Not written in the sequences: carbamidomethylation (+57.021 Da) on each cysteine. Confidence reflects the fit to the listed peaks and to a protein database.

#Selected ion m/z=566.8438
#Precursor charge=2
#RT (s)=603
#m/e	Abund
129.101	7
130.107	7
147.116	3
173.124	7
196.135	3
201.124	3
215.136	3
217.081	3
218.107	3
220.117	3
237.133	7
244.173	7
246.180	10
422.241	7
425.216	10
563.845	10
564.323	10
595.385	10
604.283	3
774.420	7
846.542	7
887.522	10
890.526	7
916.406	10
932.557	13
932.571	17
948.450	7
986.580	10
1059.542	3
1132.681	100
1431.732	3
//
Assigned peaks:
201.12: b2
246.18: y2
425.22: b4
595.39: y5
774.42: b7
887.52: b8
932.57: y8
986.58: b9
1132.68: precursor
Match: SISHIHVIVK
Assignment confidence: 99%
Competing matches: none close
Mods: none
Formula: C52H89N15O13
Mass error: -3.0 ppm
Matched intensity: 58%
Backbone bonds with an ion: 6 of 9
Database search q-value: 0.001

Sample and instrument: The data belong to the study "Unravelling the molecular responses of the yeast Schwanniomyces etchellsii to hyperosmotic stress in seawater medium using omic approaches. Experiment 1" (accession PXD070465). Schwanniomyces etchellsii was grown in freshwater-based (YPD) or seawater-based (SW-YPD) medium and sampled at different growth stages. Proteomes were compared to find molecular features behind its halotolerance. Experimental condition: organism: Schwanniomyces etchellsii; strain: CECT 11406; material: yeast cells. Digestion enzyme: trypsin. Spectra were acquired on TripleTOF 6600+.